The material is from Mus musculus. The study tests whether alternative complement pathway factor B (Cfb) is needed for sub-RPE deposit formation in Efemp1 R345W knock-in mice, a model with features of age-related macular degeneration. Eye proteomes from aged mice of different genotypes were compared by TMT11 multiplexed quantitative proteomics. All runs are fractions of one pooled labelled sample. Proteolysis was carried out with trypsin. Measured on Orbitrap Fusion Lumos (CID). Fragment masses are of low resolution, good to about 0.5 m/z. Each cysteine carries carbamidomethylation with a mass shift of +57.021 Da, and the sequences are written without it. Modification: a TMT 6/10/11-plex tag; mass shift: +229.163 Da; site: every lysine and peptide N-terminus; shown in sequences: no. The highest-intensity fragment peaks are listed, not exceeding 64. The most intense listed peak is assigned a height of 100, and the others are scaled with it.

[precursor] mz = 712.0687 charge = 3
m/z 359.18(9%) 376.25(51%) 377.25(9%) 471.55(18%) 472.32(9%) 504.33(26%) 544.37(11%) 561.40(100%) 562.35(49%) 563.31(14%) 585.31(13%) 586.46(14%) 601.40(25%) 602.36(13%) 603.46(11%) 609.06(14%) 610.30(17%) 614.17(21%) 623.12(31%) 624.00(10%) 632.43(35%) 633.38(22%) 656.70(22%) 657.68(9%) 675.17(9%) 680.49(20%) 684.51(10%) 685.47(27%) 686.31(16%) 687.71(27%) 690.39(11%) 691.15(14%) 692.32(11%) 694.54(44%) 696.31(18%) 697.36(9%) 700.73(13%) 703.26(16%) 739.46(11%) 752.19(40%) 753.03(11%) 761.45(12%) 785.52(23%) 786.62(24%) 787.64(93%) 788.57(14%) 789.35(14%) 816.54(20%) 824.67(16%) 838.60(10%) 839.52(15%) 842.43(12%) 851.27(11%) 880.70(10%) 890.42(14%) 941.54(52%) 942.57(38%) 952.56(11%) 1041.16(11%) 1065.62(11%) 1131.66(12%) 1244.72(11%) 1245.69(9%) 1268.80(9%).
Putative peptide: GTNVIAGVW(kyn)LEEAGQK [0.90]
Mods: oxidation to kynurenine on W9
Chemical formula: C89[13C]8H158N22[15N]2O29
Calculated monoisotopic mass: 2133.1836 Da
Error: +0.3 ppm
Bonds covered: 11 of 15
Precursor neutral mass: 2133.184 Da
Order not shown by the fragments: G1-V4, I5-A6
Assigned peaks: y3 = 561.40, b13^2 = 787.64, b8 = 941.54, y1 = 376.25, y3+i = 562.35, b12^2 = 752.19, b8+i = 942.57, y4 = 632.43, b10^2 = 623.12, b11^2 = 687.71, y2 = 504.33, b4 = 601.40, b6 = 785.52, b8^2 = 471.55, y6 = 890.42, b4+i = 602.36, y5 = 761.45, b7 = 842.43, b9 = 1131.66, b10 = 1244.72, y3-NH3 = 544.37, y1+i = 377.25, b10+i = 1245.69